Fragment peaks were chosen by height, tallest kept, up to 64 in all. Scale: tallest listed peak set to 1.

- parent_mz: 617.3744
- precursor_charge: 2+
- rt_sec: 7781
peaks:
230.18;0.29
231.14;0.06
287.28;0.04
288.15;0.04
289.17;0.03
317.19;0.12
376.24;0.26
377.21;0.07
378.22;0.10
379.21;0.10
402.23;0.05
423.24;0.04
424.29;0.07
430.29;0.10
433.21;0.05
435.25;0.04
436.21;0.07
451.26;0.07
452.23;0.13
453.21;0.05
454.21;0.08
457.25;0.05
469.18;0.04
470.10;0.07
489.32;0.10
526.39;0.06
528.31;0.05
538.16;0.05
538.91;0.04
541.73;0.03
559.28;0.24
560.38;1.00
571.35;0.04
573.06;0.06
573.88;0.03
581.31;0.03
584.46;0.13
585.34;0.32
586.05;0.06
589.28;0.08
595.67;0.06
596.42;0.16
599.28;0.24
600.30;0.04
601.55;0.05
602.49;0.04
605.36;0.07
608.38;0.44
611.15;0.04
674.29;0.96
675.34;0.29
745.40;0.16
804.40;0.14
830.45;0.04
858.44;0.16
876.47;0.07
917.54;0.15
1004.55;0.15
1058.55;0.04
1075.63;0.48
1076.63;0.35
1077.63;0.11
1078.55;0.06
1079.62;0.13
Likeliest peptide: [TMT6plex]-SLEDALK[TMT6plex] (confidence 0.99)
Precursor error: -3.2 ppm
Share of listed intensity explained: 49%
Bond coverage: 6 of 6
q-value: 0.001
Precursor neutral mass: 1232.734 Da
Annotation: 317.19 b1; 376.24 y1; 377.21 y1 M+1; 402.23 a2; 430.29 b2; 489.32 y2; 559.28 b3; 560.38 y3; 608.38 precursor-18^2; 674.29 b4; 675.34 y4; 745.40 b5; 804.40 y5; 830.45 a6; 858.44 b6; 917.54 y6

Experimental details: Sample: Rattus norvegicus. Recorded for this sample: strain: Han Wistar (RjHan:WI); time: 12 weeks on diet; diet: CDAA and CSAA animals mixed in one TMT plex. Digest: trypsin. Acquisition: CID on Orbitrap Fusion Lumos. Fragment masses are of low resolution, good to about 0.5 m/z.